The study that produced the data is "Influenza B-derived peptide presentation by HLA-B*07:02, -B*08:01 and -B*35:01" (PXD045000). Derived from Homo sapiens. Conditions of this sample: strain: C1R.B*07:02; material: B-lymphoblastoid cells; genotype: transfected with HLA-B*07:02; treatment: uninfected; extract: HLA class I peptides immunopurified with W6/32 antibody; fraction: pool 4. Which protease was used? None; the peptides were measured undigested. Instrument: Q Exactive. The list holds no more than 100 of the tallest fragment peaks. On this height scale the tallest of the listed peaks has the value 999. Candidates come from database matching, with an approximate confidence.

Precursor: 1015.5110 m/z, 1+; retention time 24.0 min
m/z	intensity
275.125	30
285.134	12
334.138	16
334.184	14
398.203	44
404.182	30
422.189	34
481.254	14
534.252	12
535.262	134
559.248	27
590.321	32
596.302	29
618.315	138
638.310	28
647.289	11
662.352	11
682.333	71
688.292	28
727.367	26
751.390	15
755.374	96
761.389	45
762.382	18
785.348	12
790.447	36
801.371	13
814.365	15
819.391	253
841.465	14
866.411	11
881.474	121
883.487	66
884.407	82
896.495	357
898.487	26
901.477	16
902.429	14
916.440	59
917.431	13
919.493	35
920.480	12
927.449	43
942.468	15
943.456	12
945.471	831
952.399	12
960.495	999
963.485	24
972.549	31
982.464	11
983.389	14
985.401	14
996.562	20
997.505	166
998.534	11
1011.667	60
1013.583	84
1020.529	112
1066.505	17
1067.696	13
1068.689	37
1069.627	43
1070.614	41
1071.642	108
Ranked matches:
- VPHFHHEL (prob. 99%)
Elemental formula: C48H66N14O11
Precursor mass error: +0.2 ppm
Protein's organism: Homo sapiens
Neutral mass: 1014.504 Da
What each peak is:
b(3): 334.184
y(3): 398.203
b(4): 481.254
y(4): 535.262
HFHH internal: 559.248
a(5): 590.321
b(5): 618.315
y(5): 682.333
b(6): 755.374
PHFHHE internal: 785.348
y(6)-H2O: 801.371
y(6): 819.391
b(7)-H2O: 866.411
b(7): 884.407
y(7): 916.440
prec-H2O: 997.505